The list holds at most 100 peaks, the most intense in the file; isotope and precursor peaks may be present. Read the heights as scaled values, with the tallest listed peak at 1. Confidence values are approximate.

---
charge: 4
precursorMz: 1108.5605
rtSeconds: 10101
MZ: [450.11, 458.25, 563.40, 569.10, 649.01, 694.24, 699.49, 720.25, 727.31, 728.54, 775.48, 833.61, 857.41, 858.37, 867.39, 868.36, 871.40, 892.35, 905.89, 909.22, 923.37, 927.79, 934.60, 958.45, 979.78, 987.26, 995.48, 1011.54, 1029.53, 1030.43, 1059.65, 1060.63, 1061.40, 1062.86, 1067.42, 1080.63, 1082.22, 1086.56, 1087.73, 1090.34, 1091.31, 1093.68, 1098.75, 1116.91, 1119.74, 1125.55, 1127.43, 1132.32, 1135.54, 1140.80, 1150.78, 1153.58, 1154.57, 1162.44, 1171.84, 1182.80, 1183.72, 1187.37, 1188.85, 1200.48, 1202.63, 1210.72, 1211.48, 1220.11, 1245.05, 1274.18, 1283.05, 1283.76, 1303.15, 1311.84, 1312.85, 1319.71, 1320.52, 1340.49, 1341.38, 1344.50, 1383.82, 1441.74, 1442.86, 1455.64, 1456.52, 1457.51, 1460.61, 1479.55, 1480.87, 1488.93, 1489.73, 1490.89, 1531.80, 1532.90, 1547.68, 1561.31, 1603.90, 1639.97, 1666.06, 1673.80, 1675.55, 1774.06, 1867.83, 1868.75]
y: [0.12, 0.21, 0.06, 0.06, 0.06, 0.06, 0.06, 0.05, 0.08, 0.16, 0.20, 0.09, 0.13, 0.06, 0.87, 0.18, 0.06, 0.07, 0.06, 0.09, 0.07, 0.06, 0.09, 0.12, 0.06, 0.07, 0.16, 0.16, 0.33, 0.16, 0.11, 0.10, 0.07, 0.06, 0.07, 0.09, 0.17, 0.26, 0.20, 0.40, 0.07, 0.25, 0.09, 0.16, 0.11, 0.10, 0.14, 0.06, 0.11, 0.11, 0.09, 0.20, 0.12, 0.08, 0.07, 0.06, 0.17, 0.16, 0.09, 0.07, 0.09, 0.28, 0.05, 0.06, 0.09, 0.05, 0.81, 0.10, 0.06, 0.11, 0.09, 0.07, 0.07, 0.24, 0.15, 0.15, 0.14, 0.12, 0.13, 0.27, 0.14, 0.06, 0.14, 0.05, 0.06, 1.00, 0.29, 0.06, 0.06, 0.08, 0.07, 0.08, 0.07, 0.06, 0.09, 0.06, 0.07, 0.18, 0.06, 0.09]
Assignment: [TMT6plex]-YTLSYTAGPQGSPLSDPDVQITGNNIM[Oxidation]LVASQPALQGPER (prob. 99%)
Chemical formula: C190[13C]4H309N50[15N]O65S
Theoretical neutral mass: 4430.2267 Da
Matched intensity: 56%
Bonds covered: 18 of 39
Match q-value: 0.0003
Protein match: Basement membrane-specific heparan sulfate proteoglycan core protein (HSPG2, P98160)
Protein positions: 1417-1456
Taxon: Homo sapiens
Order not shown by the fragments: Y1-S4, Q10-S12, P13-L14, P17-V19, Q20-I21, T22-V29, P33-A34, L35-Q36, G37-R40
Annotated peaks: 1488.93 is y28^2+ | 867.39 is y8 | 1283.05 is y24^2+ | 1090.34 is b19^2+ | 1029.53 is b7 | 1210.72 is b21^2+ | 1455.64 is b12 | 1086.56 is b8 | 1340.49 is y25^2+ | 458.25 is y4 | 1087.73 is b8 M+1 | 1153.58 is y11 | 1774.06 is b32-H2O^2+ | 868.36 is y8 M+1 | 1183.72 is b9 | 728.54 is b12^2+ | 1030.43 is b7 M+1 | 1011.54 is b7-H2O | 995.48 is y9 | 1383.82 is y26^2+ | 1127.43 is y21^2+ | 1456.52 is b12 M+1 | 857.41 is b5 | 1154.57 is y11 M+1 | 958.45 is b6 | 1135.54 is y11-H2O | 833.61 is b14^2+ | 934.60 is b16^2+ | 1675.55 is b30^2+ | 694.24 is b4 | 858.37 is b5 M+1 | 1867.83 is b16 | 699.49 is y6 | 1673.80 is y32^2+ | 1639.97 is b29^2+

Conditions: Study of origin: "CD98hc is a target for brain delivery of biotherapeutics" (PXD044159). The sample comes from Homo sapiens. The sample was digested using trypsin. Mass spectrometer: Orbitrap Fusion. Fragmentation method: CID. Fragments were measured at unit resolution, so match them within 0.5 m/z.